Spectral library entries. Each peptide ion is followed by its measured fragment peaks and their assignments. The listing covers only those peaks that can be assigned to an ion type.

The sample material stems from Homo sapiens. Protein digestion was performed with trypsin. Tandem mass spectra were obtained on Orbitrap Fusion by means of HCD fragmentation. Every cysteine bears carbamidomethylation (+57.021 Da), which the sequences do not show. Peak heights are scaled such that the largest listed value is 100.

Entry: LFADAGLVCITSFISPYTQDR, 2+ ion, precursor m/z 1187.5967
175.1199 13 y1
233.1661 5 a2
242.1515 6 int. AGL
244.0943 4 int. QD
261.1613 6 b2
334.1424 4 int. FAD
357.1786 5 int. DAGL
447.2274 6 b4
519.2548 4 y4
547.2919 5 a6
557.2804 4 b6-H2O
575.2856 15 b6
660.3796 8 a7
688.3714 14 b7
762.3489 4 y6-NH3
769.4260 4 b8-H2O
779.3714 45 y6
787.4414 8 b8
866.4035 54 y7
947.4724 5 b9
979.4880 21 y8
1060.5529 4 b10
1126.5588 20 y9
1213.5861 28 y10
1314.6403 63 y11
1427.7191 27 y12
1569.7474 4 y13-H2O
1570.7452 6 y13-NH3
1587.7561 100 y13
1686.8258 63 y14
1781.9034 17 y15-H2O
1799.9182 11 y15
1856.9377 23 y16
1927.9658 5 y17
2042.9950 4 y18
ID confidence: 0.99

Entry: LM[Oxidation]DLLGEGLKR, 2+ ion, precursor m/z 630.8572
102.0555 8 imm E
175.1197 44 y1
197.1305 11 b2-CH4SO
261.1280 23 b2
263.0701 8 int. M[Oxidation]D
312.1561 14 b3-CH4SO
376.1551 60 b3
425.2432 6 b4-CH4SO
461.2441 14 a4
473.3239 17 y4
489.2397 19 b4
500.7949 6 y9^2
542.3160 15 y10-CH4SO^2
574.3121 23 y10^2
598.8571 48 precursor-CH4SO^2
622.3376 8 precursor-NH3^2
659.3865 100 y6
772.4709 68 y7
885.5516 24 y8
1000.5813 82 y9
ID confidence: 0.99

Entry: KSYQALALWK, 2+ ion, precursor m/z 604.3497
84.0816 100 imm K-NH3
86.0972 90 imm L/I
101.0718 14 imm Q
101.1079 10 a1
129.1028 96 y1-H2O
130.0869 24 y1-NH3
136.0762 64 imm Y
147.1135 41 y1
159.0924 48 imm W
199.1078 7 b2-NH3
316.1675 9 y2-NH3
333.1943 36 y2
446.2765 12 y3
517.3145 12 y4
691.3763 9 b6
701.4303 14 y6
762.4193 18 b7
829.4952 12 y7
875.5009 29 b8
992.5609 18 y8
1061.5828 8 b9
1079.5884 37 y9
ID confidence: 0.99

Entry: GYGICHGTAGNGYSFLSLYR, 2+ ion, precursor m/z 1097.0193
175.1198 34 y1
278.1138 18 b3
538.2980 15 y4
660.2913 14 a6
688.2969 30 b6
745.3105 13 b7
821.9041 35 y15^2
846.3607 11 b8
885.4895 18 y7
901.9247 32 y16^2
917.3950 22 b9
986.9747 21 y18^2
1088.0195 78 precursor-H2O^2
1105.5774 18 y9
1219.6102 12 y10
1276.6370 50 y11
1347.6779 34 y12
1448.7268 33 y13
1505.7434 100 y14
1642.8116 41 y15
1802.8472 20 y16
ID confidence: 0.99

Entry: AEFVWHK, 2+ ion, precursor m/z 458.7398
72.0817 54 imm V
84.0454 17 imm E-H2O
84.0816 55 imm K-NH3
102.0557 36 imm E
110.0719 33 imm H
120.0814 100 imm F
129.1029 82 y1-H2O
130.0870 24 y1-NH3
147.1134 51 y1
173.0929 65 a2
201.0878 40 b2
266.1616 15 y2-H2O
284.1734 26 y2
358.6997 14 y5^2
423.2188 10 y6^2
470.2544 25 y3
569.3211 15 y4
716.3917 29 y5
ID confidence: 0.99